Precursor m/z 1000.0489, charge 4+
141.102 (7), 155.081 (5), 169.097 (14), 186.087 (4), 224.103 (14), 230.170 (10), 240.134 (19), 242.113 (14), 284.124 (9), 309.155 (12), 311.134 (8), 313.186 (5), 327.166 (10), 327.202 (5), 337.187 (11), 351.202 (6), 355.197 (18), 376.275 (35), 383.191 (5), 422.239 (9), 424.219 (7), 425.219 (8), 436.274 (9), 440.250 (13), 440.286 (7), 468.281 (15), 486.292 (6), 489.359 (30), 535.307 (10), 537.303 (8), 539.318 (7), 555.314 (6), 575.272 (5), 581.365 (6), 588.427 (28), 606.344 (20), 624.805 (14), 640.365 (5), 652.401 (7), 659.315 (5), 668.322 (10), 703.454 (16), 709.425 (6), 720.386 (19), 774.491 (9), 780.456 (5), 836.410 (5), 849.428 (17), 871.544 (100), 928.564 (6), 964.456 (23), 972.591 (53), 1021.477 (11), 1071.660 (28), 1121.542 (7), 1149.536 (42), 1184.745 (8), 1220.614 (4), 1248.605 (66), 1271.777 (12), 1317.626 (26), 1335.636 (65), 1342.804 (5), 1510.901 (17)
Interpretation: [TMT6plex]-ASFANEDGQVSPGSLLLAGAIAGMPAASLVTPADVIK[TMT6plex] (99%)
Modifications: a TMT 6/10/11-plex tag on the N-terminus and a TMT 6/10/11-plex tag on K37
Calculated mass: 3996.1647 Da
Intensity explained: 84%
Protein's organism: Mus musculus
Order taken from the database: A1-F3, P12-M24, P25-A26
Ion assignments: int(PA-CO) (141.102), int(PG) (155.081), int(PA) (169.097), int(AN) (186.087), int(SPG-H2O) (224.103), tag ion (230.170), int(PAA) (240.134), int(SPG) (242.113), int(PAD) (284.124), int(LAGA) (313.186), int(PAAS) (327.166), int(PGSL) (355.197), y1 (376.275), int(PADV) (383.191), y6++ (436.274), int(PAASL) (440.250), int(PGSLL) (468.281), y2 (489.359), b3 (535.307), int(PAASLV) (539.318), int(PGSLLL) (581.365), y3 (588.427), b4 (606.344), y4 (703.454), b5 (720.386), y5 (774.491), b6 (849.428), y6 (871.544), b7 (964.456), y7 (972.591), b8 (1021.477), y8 (1071.660), a9 (1121.542), b9 (1149.536), y9 (1184.745), a10 (1220.614), b10 (1248.605), y10 (1271.777), b11-H2O (1317.626), b11 (1335.636), y11 (1342.804), y13 (1510.901)

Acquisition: Sample species: Mus musculus. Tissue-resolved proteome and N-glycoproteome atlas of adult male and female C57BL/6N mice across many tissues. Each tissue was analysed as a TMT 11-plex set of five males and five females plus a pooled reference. Sample conditions: strain: C57BL/6N; sex: male and female mixed in TMT set. The proteins underwent trypsin digestion. Instrument used: Orbitrap Exploris 240. Fragmentation used: HCD.